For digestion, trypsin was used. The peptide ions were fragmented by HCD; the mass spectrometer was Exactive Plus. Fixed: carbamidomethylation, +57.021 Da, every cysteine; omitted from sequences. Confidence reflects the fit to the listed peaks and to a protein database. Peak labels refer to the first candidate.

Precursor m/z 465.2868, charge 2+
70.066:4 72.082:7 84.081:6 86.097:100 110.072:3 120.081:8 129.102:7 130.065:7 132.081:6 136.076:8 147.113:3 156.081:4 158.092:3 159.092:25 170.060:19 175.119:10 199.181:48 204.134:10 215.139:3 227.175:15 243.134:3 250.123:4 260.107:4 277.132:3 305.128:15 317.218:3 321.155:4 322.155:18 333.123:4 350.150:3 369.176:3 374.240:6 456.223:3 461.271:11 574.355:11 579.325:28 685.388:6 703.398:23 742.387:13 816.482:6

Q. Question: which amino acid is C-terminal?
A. K, lysine.

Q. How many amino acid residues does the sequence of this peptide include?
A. The peptide has 9 residues.

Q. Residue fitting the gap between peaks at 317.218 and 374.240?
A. gap=57.022; residue=glycine (G); residue mass=57.021

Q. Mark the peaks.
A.
84.08,immonium K-NH3
86.10,immonium L/I
129.10,y1-H2O
147.11,y1
199.18,a2
204.13,y2
215.14,LE-CO internal
227.18,b2
243.13,LE internal
317.22,y3
374.24,y4
461.27,y5
574.36,y6
685.39,y7-H2O
703.40,y7
816.48,y8

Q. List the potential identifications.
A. LLELSGLGK
P(correct): 99%
Alternative assignments: n/a

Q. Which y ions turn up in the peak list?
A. y1, y2, y3, y4, y5, y6, y7 and y8.

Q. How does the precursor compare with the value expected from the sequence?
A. Calculated m/z: 465.2869; error: -0.3 ppm.